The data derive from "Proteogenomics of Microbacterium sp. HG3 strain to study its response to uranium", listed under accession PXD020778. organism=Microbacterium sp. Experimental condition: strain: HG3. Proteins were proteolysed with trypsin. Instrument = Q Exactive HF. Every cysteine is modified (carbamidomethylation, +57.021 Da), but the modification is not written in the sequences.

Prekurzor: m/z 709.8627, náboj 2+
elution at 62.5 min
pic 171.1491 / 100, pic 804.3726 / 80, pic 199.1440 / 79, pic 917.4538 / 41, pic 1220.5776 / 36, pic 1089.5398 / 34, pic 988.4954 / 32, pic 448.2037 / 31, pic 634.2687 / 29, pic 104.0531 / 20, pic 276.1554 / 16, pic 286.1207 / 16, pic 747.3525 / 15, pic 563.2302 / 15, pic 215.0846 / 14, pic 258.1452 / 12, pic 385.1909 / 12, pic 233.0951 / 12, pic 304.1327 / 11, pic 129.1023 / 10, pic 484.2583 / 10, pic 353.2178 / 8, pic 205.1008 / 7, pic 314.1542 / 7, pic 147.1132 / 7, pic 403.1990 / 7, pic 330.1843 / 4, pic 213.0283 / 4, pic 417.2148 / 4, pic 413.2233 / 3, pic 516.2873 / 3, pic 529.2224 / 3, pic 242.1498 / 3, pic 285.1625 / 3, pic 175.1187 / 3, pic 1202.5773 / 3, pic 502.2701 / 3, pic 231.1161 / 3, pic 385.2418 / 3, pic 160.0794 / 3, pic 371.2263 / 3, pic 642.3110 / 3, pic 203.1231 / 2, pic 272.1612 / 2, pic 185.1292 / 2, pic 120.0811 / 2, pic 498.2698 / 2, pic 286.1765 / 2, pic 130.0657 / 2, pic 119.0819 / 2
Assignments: 104.05 immonium M, 129.10 y1-H2O, 147.11 y1, 171.15 a2, 185.13 internal AL, 199.14 b2, 203.12 internal VM-CO, 205.10 internal MT-CO, 215.08 internal MT-H2O, 231.12 internal VM, 233.10 internal MT, 242.15 internal ALG, 258.15 y2-H2O, 276.16 y2, 286.12 internal MTA-H2O, 286.18 internal TAL, 304.13 internal MTA, 330.18 b3, 403.20 internal VMTA, 413.22 b4-H2O, 417.21 internal MTAL, 448.20 y4, 484.26 b5-H2O, 502.27 b5, 563.23 y5, 634.27 y6, 747.35 y7, 804.37 y8, 917.45 y9, 988.50 y10, 1089.54 y11, 1202.58 y12-H2O, 1220.58 y12
First choice: VVMTALGLADGDEK - 99%
Monoisotopic mass: 1417.7123 Da
Precursor error: -1.0 ppm
Order not shown by the fragments: G11-D12